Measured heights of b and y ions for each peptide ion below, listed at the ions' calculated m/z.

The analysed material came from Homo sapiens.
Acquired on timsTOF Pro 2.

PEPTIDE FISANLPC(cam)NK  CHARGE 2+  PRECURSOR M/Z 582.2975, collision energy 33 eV
#1 903.44	100 [b8]
#2 518.24	95 [y4]
#3 816.40	48 [y7]
#4 261.16	48 [y2]
#5 745.37	47 [y6]
#6 419.23	45 [b4]
#7 631.32	41 [y5]
#8 903.44	40 [y8]
#9 421.19	39 [y3]

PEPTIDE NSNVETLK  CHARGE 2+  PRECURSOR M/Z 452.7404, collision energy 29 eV
#1 361.24	100 [y3]
#2 703.40	96 [y6]
#3 490.29	73 [y4]
#4 790.43	53 [y7]
#5 589.36	49 [y5]

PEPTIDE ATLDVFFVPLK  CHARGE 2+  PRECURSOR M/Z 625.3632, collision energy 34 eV
#1 401.20	100 [b4]
#2 1077.63	79 [y9]
#3 357.25	76 [y3]
#4 964.55	69 [y8]
#5 603.39	58 [y5]
#6 647.34	54 [b6]
#7 456.32	52 [y4]
#8 849.52	46 [y7]
#9 750.45	36 [y6]

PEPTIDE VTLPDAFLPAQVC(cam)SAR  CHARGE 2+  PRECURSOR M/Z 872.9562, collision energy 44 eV
#1 888.44	100 [y8]
#2 597.32	91 [b6]
#3 720.35	86 [y6]
#4 744.39	79 [b7]
#5 1025.57	53 [b10]
#6 1148.59	43 [y10]
#7 1001.52	39 [y9]
#8 1431.70	36 [y13]

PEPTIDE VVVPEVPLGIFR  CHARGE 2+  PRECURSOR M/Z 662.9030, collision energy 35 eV
#1 1027.59	100 [y9]
#2 199.14	95 [b2]
#3 702.43	87 [y6]
#4 930.54	65 [y8]
#5 801.50	59 [y7]
#6 435.27	48 [y3]
#7 605.38	45 [y5]
#8 1126.66	44 [y10]
#9 492.29	28 [y4]

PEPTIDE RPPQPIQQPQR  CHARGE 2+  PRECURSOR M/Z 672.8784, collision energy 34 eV
#1 1188.65	100 [y10]
#2 479.27	97 [b4]
#3 656.35	80 [y5]
#4 866.48	61 [y7]
#5 689.41	59 [b6]
#6 817.47	53 [b7]
#7 1091.60	52 [y9]

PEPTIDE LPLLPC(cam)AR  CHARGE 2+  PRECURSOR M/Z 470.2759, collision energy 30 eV
#1 211.14	100 [b2]
#2 503.24	84 [y4]
#3 826.46	60 [y7]
#4 324.23	56 [b3]
#5 437.31	49 [b4]
#6 729.41	47 [y6]
#7 616.32	40 [y5]

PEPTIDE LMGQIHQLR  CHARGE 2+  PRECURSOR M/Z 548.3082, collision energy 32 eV
#1 666.40	100 [y5]
#2 982.53	97 [y8]
#3 553.32	95 [y4]
#4 851.48	93 [y7]
#5 416.26	74 [y3]

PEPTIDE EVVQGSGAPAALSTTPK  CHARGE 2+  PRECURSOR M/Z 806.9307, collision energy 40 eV
#1 885.50	100 [y9]
#2 229.12	91 [b2]
#3 446.26	87 [y4]
#4 717.41	83 [y7]
#5 788.45	76 [y8]
#6 533.29	64 [y5]
#7 967.48	63 [b11]
#8 1384.74	63 [y15]
#9 1157.62	62 [y13]
#10 456.25	60 [b4]
#11 244.17	57 [y2]
#12 728.36	57 [b8]
#13 1013.56	49 [y11]
#14 896.45	49 [b10]
#15 1268.65	47 [b14]
#16 345.21	45 [y3]
#17 1285.67	39 [y14]
#18 956.54	37 [y10]
#19 646.38	37 [y6]
#20 1100.59	28 [y12]
#21 328.19	25 [b3]

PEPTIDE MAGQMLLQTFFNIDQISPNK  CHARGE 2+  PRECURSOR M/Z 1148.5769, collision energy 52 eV
#1 745.37	100 [b7]
#2 388.16	66 [b4]
#3 632.29	46 [b6]
#4 1322.67	42 [y11]
#5 1495.74	39 [b13]
#6 358.21	38 [y3]
#7 801.41	38 [y7]
#8 914.49	37 [y8]
#9 445.24	35 [y4]
#10 1423.72	35 [y12]
#11 974.48	32 [b9]
#12 558.32	31 [y5]
#13 1664.86	30 [y14]
#14 1028.54	23 [y9]
#15 1175.61	22 [y10]
#16 519.21	21 [b5]
#17 686.38	20 [y6]
#18 873.43	9 [b8]